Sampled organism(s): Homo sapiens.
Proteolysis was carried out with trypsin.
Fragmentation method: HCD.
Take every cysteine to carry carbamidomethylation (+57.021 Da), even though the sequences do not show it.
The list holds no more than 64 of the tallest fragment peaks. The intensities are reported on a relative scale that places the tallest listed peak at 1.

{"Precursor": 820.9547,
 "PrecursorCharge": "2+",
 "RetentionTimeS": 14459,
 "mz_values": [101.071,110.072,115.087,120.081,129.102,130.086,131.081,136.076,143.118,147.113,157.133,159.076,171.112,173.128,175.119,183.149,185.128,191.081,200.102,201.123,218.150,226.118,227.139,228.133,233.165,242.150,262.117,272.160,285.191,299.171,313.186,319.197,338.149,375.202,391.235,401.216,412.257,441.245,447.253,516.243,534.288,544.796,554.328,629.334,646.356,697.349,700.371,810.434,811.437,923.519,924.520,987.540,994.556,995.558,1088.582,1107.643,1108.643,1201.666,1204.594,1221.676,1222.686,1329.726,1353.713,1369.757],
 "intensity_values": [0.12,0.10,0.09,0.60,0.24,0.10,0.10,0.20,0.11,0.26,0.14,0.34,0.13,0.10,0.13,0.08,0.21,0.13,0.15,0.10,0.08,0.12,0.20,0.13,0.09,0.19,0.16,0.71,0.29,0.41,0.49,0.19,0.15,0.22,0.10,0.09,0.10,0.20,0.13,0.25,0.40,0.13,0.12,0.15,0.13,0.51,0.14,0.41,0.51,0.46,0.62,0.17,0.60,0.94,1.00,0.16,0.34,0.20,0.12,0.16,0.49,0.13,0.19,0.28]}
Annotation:
mz,ion
147.113,y1 +K
218.150,y2 +A
319.197,y3 +T
447.253,y4 +Q
534.288,y5 +S
697.349,y6 +Y
810.434,y7 +L
923.519,y8 +L
994.556,y9 +A
1107.643,y10 +L
554.328,y10^2
1221.676,y11 +N
159.076,b2 +SA
272.160,b3 +L
646.356,b6 +FNL
129.102,y1-18
130.086,y1-17
201.123,y2-17
401.216,b4-18
516.243,b5-17
629.334,b6-17
700.371,b7-17
131.081,a2
157.133,internal-AL-28
185.128,internal-AL
228.133,internal-NL
262.117,internal-FN
299.171,internal-NLA
375.202,internal-LFN
412.257,internal-NLAL
101.071,imm. Q
120.081,imm. F
136.076,imm. Y
811.437,y7 isotope
924.520,y8 isotope
995.558,y9 isotope
1108.643,y10 isotope
1222.686,y11 isotope
Candidates:
1. SALFNLALLYSQTAK with an M+1 precursor | good
PTMs: none
Elemental formula: C76H122N18O22
Explained intensity: 68%
Bond coverage: 13 of 14
Protein match: Protein O-mannosyl-transferase TMTC3 (TMTC3, Q6ZXV5)